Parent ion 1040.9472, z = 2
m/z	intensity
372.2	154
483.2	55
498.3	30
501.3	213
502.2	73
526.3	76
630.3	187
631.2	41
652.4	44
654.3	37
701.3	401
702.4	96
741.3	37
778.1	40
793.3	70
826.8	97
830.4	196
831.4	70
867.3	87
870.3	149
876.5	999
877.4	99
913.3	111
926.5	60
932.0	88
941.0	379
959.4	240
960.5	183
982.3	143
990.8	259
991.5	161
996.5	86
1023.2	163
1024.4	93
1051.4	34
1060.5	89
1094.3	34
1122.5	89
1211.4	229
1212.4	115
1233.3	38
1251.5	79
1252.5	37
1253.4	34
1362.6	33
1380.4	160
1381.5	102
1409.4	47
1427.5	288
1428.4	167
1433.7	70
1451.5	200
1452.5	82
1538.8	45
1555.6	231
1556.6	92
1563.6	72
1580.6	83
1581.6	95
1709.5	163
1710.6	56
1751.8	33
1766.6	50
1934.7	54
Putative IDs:
* AEEPVKSEC[Trioxidation]TEEAEEGPAK (0.90)
Molecular formula: C83H133N21O39S
Theoretical neutral mass: 2079.8790 Da
Precursor mass error: +0.4 ppm
Explained intensity: 80%
Cleavages seen: 15 of 18
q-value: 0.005
From protein: Nuclear receptor corepressor 2 (NCOR2, Q9Y618)
Residues: 858-876
Precursor neutral mass: 2079.880 Da
Order not fixed by the main ion series: A1-E2, P4-V5, P17-A18
Peaks accounted for: y4 at 372.2, y5-H2O at 483.2, a5 at 498.3, y5 at 501.3, y5+i at 502.2, b5 at 526.3, y6 at 630.3, y6+i at 631.2, b6 at 654.3, y7 at 701.3, y7+i at 702.4, b7 at 741.3, y8 at 830.4, y8+i at 831.4, b8 at 870.3, y16(2+) at 876.5, y17-H2O(2+) at 932.0, y17(2+) at 941.0, y9 at 959.4, y9+i at 960.5, y18-H2O(2+) at 996.5, y10 at 1060.5, a10 at 1094.3, b10 at 1122.5, y11 at 1211.4, y11+i at 1212.4, b11-H2O at 1233.3, b11 at 1251.5, b11+i at 1252.5, b12-H2O at 1362.6, b12 at 1380.4, b12+i at 1381.5, y13-H2O at 1409.4, y13 at 1427.5, y13+i at 1428.4, b13 at 1451.5, b13+i at 1452.5, y14 at 1555.6, y14+i at 1556.6, b14-NH3 at 1563.6, b14 at 1580.6, b14+i at 1581.6, b15 at 1709.5, b15+i at 1710.6, y16 at 1751.8, b16 at 1766.6, b18 at 1934.7

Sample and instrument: organism=Homo sapiens. The sample: strain: MCF-7; material: cells; extract: immunoprecipitate, in-gel trypsin digest. The protein sample was treated with trypsin for digestion. Expect fragment mass errors of up to 0.5 m/z.